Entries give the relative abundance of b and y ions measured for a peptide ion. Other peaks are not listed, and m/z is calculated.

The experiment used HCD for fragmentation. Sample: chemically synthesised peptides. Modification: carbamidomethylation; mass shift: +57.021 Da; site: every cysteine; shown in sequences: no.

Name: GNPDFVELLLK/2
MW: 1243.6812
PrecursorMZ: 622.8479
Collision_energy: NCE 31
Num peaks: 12
147.113 10 y1
172.072 13 b2
260.197 15 y2
373.281 8 y3
486.365 8 y4
531.220 1 b5
537.316 100 y9++
615.408 17 y5
714.476 21 y6
861.544 30 y7
976.571 23 y8
1073.624 26 y9

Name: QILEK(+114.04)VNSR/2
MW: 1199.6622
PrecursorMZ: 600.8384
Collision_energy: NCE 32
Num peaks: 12
175.119 8 y1
242.150 15 b2
262.151 7 y2
355.234 4 b3
376.194 28 y3
423.725 6 y6++
475.262 36 y4
480.267 13 y7++
717.400 37 y5
846.443 46 y6
959.527 100 y7
1072.611 5 y8

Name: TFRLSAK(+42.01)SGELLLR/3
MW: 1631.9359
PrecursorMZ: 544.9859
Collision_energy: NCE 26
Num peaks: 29
175.119 7 y1
249.123 1 b2
257.689 1 y4++
288.203 12 y2
394.237 5 y7++
401.287 25 y3
405.224 4 b3
423.745 30 b7++
467.261 16 b8++
479.290 12 y8++
495.772 4 b9++
514.371 37 y4
514.809 3 y9++
518.309 2 b4
560.293 7 b10++
605.341 9 b5
616.835 1 b11++
643.414 20 y5
676.378 22 b6
692.917 17 y12++
700.435 57 y6
766.451 7 y13++
787.467 100 y7
846.483 25 b7
933.515 9 b8
957.573 5 y8
990.537 5 b9
1119.579 6 b10
1232.663 1 b11

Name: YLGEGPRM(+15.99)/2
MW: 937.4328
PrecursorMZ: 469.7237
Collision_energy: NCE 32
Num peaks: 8
166.053 1 y1
277.155 15 b2
334.176 5 b3
419.207 4 y3
476.229 26 y4
605.271 7 y5
662.293 100 y6
775.377 17 y7

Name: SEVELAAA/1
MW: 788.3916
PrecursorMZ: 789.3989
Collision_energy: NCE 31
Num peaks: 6
161.092 16 y2
217.082 88 b2
316.150 75 b3
445.193 100 b4
558.277 31 b5
629.314 20 b6

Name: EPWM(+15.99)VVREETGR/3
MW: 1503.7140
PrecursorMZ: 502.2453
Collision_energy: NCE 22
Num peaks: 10
232.140 3 y2
333.188 14 y3
374.191 100 y6++
423.725 86 y7++
462.231 7 y4
473.259 96 y8++
546.777 70 y9++
591.273 12 y5
639.817 82 y10++
688.343 2 y11++

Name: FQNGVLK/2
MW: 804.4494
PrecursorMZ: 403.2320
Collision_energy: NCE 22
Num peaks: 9
147.113 13 y1
260.197 12 y2
276.134 35 b2
329.698 4 y6++
390.177 3 b3
416.287 9 y4
530.330 100 y5
546.267 3 b5
658.388 40 y6